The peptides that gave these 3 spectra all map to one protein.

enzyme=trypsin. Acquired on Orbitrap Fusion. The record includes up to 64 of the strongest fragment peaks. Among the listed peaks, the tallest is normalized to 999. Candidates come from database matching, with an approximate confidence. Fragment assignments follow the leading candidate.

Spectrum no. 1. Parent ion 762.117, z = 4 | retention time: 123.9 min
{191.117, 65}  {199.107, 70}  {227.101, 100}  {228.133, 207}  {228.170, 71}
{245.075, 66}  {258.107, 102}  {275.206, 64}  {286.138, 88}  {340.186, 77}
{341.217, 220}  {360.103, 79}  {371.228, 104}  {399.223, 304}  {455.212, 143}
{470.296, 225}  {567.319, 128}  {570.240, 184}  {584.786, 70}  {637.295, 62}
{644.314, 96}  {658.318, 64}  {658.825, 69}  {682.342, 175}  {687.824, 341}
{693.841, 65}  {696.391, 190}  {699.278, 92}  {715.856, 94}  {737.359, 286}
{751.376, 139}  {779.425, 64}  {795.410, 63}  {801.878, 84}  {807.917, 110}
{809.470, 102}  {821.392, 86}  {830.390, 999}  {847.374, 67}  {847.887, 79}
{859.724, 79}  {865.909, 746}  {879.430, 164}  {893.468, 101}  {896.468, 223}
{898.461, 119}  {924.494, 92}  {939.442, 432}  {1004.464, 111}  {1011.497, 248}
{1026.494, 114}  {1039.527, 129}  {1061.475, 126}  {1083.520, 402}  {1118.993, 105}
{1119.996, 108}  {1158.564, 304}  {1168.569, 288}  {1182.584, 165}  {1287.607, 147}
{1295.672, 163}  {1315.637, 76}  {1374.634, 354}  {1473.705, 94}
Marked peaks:
  830.390 y14^2+
  865.909 y15^2+
  939.442 y16^2+
  1374.634 y11
  687.824 y11^2+
  1158.564 y9
  1168.569 b10
  737.359 y12^2+
  1011.497 y8
  470.296 b4
  896.468 y7
  696.391 b6
  570.240 int. PELDD
  682.342 y5
  1287.607 y10
  455.212 int. PELD
  1039.527 b9
  1061.475 y18^2+
  1118.993 y19^2+
  371.228 int. KEL
  258.107 int. AGE
  809.470 b7
  227.101 int. PE
  1473.705 y12
  699.278 int. PELDDE
  924.494 b8
  286.138 int. GEV
  801.878 y13^2+
  360.103 int. DDE
  340.186 b3-17
  1315.637 b11
  228.170 b2
  199.107 int. PE-28
  584.786 b10^2+
  658.825 b11^2+ isotope
  245.075 int. DE
  693.841 b12^2+
  658.318 b11^2+
  275.206 y2
Leading candidate: VKELPELDDEFAGEVSEFDTLDEYKK
Confidence in the match: confident
Probably mixed in: VQLVGFGNFEVSAR/2 at m/z 761.90, with b2 228.133, b3 341.217, y8 879.430, y9 1026.494, y10 1083.520, y11 1182.584, y12 1295.672

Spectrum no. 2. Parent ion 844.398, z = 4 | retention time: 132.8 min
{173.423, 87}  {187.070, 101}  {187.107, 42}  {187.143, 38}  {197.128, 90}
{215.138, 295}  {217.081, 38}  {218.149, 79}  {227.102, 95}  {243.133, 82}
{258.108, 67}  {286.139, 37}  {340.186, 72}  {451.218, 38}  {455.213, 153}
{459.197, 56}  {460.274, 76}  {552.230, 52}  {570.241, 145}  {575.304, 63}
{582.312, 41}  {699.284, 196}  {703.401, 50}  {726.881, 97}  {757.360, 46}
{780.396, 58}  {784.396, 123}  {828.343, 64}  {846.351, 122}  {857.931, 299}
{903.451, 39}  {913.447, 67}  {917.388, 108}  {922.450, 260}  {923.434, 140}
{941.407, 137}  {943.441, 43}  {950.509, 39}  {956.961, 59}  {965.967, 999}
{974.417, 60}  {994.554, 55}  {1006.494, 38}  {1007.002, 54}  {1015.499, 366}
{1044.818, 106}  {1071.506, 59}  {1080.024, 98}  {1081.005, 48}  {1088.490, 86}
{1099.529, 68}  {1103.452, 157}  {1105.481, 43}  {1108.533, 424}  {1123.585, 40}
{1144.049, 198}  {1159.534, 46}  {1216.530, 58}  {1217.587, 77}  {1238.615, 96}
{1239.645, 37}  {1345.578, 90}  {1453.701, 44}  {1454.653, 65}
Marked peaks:
  965.967 y16^2+
  1108.533 y19^2+
  1015.499 y17^2+
  857.931 y14^2+
  215.138 a2
  922.450 y15^2+
  1144.049 y20^2+
  699.284 int. PELDDE
  455.213 int. PELD
  570.241 int. PELDD
  941.407 b8
  784.396 y13^2+
  1044.818 y27^3+
  187.070 int. GE
  1080.024 y18^2+
  726.881 y12^2+
  1238.615 y10
  227.102 int. PE
  1345.578 b12
  243.133 b2
  218.149 y2
  1217.587 y21^2+
  460.274 y4
  340.186 b3
  1099.529 y19-18^2+
  258.108 int. AGE
  913.447 y15-18^2+
  575.304 y5
  1071.506 y18-17^2+
  956.961 y16-18^2+
  1216.530 b11
  994.554 y8
  1007.002 y17-18^2+ isotope
  703.401 y6
  187.107 int. VS
  582.312 b5
  217.081 int. SE
  451.218 b4-18
  1006.494 y17-18^2+
  286.139 int. GEV
Leading candidate: ELPELDDEFAGEVSEFDTLDEYKKDIEAK
Confidence in the match: confident

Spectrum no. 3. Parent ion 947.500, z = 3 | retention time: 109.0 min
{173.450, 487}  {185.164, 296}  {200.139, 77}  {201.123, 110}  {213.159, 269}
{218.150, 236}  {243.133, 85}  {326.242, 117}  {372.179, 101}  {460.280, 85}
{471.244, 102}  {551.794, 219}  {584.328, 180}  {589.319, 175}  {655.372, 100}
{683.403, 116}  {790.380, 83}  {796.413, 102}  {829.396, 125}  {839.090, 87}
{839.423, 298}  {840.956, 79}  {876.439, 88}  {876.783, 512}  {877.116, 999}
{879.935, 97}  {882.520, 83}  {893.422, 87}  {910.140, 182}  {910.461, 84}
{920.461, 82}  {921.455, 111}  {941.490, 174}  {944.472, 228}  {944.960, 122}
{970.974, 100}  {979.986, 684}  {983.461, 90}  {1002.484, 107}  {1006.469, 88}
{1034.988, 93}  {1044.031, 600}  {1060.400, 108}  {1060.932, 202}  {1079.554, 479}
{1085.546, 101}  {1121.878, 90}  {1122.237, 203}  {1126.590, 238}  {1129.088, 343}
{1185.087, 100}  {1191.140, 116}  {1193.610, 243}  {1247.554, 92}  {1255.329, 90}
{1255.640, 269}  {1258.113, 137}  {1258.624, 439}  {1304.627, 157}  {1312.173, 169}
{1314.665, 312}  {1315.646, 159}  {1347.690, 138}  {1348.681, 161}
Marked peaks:
  877.116 y23^3+ isotope
  979.986 y17^2+
  1044.031 y18^2+
  876.783 y23^3+
  1079.554 y19^2+
  1129.088 y20^2+
  1314.665 y23^2+
  185.164 a2
  213.159 b2
  1255.640 b22^2+
  1193.610 y21^2+
  1126.590 b20^2+
  218.150 y2
  944.472 y16^2+
  551.794 y9^2+
  584.328 b5
  589.319 y5
  941.490 p-18^3+
  1312.173 b23^2+
  1304.627 y11
  1347.690 b24^2+
  1258.113 y22^2+
  326.242 b3
  683.403 b6
  201.123 y2-17
  471.244 int. VLEE
  1085.546 y9-17
  970.974 y17-18^2+
  655.372 b12^2+
  1185.087 y21-17^2+
  879.935 y15^2+
  839.090 y22^3+
  460.280 y4
  243.133 int. LE
  882.520 b8
  200.139 y2-18
Leading candidate: LVLEEVAKAENIQVSDERLDEEIAK
Confidence in the match: confident

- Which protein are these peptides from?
  Trigger factor (tig, A0A3E2VFI7, Enterocloster citroniae).

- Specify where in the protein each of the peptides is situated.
  VKELPELDDEFAGEVSEFDTLDEYKK (244-269), ELPELDDEFAGEVSEFDTLDEYKKDIEAK (246-274), LVLEEVAKAENIQVSDERLDEEIAK (360-384).

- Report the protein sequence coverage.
  The sequence coverage is 56 of 428 residues, equal to 13%.